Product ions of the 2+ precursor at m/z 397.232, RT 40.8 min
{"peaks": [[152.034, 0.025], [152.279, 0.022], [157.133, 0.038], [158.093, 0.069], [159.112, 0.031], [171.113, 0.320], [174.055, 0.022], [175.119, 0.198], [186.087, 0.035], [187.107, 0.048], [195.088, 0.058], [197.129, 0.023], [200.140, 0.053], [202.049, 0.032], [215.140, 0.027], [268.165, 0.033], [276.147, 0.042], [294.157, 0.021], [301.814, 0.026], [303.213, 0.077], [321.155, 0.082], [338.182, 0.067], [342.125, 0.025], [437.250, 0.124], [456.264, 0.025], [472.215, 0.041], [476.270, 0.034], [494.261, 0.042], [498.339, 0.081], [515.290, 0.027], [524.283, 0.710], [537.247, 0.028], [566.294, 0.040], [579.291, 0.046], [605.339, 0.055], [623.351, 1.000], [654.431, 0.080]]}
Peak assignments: 623.351 = y5; 524.283 = y4; 171.113 = b2; 175.119 = y1; 437.250 = y3; 321.155 = y2-NH3; 158.093 = y1-NH3; 338.182 = y2; 605.339 = y5-H2O; 187.107 = internal VS; 159.112 = internal VS-CO
Peptide call: AVVSVYR
Match confidence: 99%
Alternatives: none
PTMs: none | Calculated mass: 792.4494 Da | Intensity explained: 73% | Cleavages seen: 5 of 6 | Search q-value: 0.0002 | Order taken from the database: A1-V2

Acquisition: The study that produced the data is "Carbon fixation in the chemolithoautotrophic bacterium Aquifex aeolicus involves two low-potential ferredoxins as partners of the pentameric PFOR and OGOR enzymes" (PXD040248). Species: Aquifex aeolicus. The proteins underwent trypsin digestion. MS/MS on Q Exactive, fragmentation by HCD.